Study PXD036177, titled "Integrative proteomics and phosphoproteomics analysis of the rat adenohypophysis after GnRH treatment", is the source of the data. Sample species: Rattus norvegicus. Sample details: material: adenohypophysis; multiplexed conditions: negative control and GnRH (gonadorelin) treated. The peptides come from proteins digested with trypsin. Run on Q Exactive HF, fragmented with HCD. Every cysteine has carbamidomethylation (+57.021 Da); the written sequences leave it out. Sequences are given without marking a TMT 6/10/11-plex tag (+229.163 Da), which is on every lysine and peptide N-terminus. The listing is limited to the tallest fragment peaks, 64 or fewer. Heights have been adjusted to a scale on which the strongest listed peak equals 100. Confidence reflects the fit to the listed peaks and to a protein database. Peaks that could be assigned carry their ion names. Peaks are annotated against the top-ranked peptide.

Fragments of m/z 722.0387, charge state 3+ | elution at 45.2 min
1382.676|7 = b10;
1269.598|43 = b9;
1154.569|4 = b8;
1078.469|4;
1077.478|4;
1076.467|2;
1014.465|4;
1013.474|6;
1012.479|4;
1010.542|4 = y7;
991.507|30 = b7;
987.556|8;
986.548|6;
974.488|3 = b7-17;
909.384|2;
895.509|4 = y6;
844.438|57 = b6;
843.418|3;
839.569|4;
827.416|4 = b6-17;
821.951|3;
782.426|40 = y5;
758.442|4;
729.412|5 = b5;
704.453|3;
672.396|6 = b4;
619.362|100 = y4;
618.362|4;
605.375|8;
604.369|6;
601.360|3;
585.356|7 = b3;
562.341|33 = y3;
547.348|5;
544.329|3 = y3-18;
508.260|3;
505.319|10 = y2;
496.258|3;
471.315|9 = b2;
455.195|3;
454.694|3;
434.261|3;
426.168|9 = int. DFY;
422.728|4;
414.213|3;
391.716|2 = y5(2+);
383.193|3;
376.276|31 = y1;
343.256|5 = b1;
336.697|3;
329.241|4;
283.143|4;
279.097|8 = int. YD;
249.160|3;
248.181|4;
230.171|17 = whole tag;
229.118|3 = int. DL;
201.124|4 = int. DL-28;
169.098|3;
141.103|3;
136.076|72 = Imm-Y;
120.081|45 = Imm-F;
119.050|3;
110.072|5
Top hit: IQNSGDFYDLYGGEK
Posterior probability: 0.99
Mods: only the fixed ones; Intensity explained: 80%; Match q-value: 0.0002; Protein match: Tyrosine-protein phosphatase non-receptor type 6 (Ptpn6, P81718); Position in protein: 56-70; Organism: Rattus norvegicus
Probably co-isolated: GFIGPGIDVPAPDM(+15.99)STGER, 3+, precursor 721.03. Ions: b2 434.261, b3 547.348, b4 604.369, b6 758.442, b8 986.548, y10 1076.467